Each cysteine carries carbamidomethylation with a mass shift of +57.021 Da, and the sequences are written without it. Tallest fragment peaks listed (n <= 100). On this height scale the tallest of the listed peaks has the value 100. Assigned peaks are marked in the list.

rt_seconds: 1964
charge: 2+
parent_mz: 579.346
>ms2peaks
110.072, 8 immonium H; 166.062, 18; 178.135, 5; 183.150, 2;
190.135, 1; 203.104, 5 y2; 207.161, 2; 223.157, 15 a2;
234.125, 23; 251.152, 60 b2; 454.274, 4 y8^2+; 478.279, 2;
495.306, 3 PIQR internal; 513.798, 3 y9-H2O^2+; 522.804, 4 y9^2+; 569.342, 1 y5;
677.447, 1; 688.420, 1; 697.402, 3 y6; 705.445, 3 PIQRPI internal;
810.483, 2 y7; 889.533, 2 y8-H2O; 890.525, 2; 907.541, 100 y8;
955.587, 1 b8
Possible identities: {"LHPIQRPIPS": 0.99}
Formula: C53H88N16O13; Theoretical neutral mass: 1156.6717 Da; Explained intensity: 79%; Bonds covered: 6 of 9; Protein match: Sialidase-2 (NEU2, Q9Y3R4); Protein positions: 184-193; Taxon: Homo sapiens; Order not fixed by the main ion series: R6-I8, P9-S10

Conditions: The specimen is from Homo sapiens. Precursor fragmentation: HCD.